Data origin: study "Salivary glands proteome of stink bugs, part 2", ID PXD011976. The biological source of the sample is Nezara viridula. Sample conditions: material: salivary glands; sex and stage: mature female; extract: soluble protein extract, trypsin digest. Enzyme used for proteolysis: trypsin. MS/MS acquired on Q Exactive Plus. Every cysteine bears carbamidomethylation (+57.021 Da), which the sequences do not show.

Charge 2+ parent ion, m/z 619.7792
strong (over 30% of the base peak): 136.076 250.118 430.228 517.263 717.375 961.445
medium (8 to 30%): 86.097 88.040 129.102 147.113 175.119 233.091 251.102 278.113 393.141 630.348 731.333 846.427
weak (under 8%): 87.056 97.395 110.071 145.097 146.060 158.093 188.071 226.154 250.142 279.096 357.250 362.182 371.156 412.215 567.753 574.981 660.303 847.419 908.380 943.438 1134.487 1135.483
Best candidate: NYDESLSPGEK, probability 99%
Modified residues: none
Molecular formula: C52H79N13O22
Monoisotopic mass: 1237.5463 Da
Precursor error: -1.9 ppm
Intensity explained: 82%
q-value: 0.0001
Source protein: HMG box domain-containing protein (NEZAVI_LOCUS9668, A0A9P0HE97)
Location: 115-125
Taxon: Nezara viridula
Stretches of unproven order: N1-Y2, P8-E10
Marked peaks: 86.097 L/I immonium; 87.056 a1; 88.040 D immonium; 129.102 y1-18; 136.076 Y immonium; 147.113 y1; 250.118 a2; 251.102 int YD-28; 278.113 b2; 279.096 int YD; 371.156 int SPGE; 393.141 b3; 412.215 y4-18; 430.228 y4; 517.263 y5; 630.348 y6; 717.375 y7; 846.427 y8; 943.438 y9-18; 961.445 y9